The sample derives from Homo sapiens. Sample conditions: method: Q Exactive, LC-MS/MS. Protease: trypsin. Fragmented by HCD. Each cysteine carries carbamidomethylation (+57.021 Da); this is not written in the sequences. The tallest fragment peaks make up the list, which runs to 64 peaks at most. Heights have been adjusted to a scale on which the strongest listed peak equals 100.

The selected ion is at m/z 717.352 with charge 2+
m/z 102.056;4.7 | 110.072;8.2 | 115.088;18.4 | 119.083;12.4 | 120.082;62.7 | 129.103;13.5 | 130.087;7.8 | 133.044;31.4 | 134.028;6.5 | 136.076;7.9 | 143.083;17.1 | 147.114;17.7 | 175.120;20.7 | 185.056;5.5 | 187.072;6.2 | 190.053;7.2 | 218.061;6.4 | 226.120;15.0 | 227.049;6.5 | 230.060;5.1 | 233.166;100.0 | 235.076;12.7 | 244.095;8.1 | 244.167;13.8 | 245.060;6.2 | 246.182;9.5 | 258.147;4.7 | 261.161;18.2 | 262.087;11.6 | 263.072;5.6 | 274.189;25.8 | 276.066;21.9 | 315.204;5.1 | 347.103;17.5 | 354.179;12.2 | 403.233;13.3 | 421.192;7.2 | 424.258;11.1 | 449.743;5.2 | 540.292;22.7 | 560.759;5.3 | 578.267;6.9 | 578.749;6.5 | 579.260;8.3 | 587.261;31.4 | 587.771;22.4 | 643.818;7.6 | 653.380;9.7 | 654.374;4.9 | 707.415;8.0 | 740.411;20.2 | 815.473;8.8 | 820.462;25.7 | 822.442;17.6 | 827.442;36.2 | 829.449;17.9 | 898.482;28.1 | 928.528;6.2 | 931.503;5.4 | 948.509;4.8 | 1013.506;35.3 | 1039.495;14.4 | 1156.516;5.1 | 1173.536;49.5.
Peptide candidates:
1. FICDASSLHQ[Deamidated]VR	0.99
Mods: deamidation on Q10
Share of listed intensity explained: 56%
Cleavages seen: 11 of 11
Neutral mass: 1432.689 Da
Order taken from the database: none
Assigned peaks:
ion	m/z
immonium H	110.072
immonium F	120.082
immonium C(cam)	133.044
y1	175.120
int(DA)	187.072
a2	233.166
b2	261.161
y2	274.189
int(CD)	276.066
int(CDA)	347.103
y3	403.233
b3	421.192
y8++	449.743
y4	540.292
y10-H2O++	578.267
y11++	643.818
y5	653.380
y6	740.411
y7	827.442
y8	898.482
y9	1013.506
y10-NH3	1156.516
y10	1173.536